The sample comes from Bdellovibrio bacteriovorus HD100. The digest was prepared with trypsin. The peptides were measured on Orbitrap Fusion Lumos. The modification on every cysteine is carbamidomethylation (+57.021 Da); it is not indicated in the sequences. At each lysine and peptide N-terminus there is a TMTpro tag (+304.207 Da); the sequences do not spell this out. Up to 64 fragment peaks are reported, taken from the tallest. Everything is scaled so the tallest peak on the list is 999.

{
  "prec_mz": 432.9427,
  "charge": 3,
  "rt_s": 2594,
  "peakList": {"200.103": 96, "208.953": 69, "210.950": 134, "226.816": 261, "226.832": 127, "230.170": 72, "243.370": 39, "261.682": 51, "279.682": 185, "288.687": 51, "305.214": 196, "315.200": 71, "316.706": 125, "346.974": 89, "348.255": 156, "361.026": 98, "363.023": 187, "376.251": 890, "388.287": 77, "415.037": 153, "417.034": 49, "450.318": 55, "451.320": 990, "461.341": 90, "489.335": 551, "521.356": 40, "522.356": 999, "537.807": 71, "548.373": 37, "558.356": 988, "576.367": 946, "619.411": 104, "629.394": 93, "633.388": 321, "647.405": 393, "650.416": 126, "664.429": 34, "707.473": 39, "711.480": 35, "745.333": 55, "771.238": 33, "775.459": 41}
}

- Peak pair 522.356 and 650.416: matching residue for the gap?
  Spacing 128.060 -> glutamine (Q), residue mass 128.059.

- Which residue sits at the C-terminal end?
  That is lysine (K).

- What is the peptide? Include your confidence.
  AISAQAK (0.99)

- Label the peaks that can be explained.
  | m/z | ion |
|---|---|
| 451.320 | y1 |
| 522.356 | y2 |
| 261.682 | y2++ |
| 650.416 | y3 |
| 376.251 | b1 |
| 489.335 | b2 |
| 576.367 | b3 |
| 647.405 | b4 |
| 775.459 | b5 |
| 633.388 | y3-NH3 |
| 558.356 | b3-H2O |
| 629.394 | b4-H2O |
| 348.255 | a1 |
| 461.341 | a2 |
| 548.373 | a3 |
| 619.411 | a4 |
| 200.103 | internal AQ |
| 305.214 | whole tag |

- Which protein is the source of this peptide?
  CcpA protein (ccpA, Q6MPF1), residues 217 to 223.

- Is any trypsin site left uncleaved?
  No, none.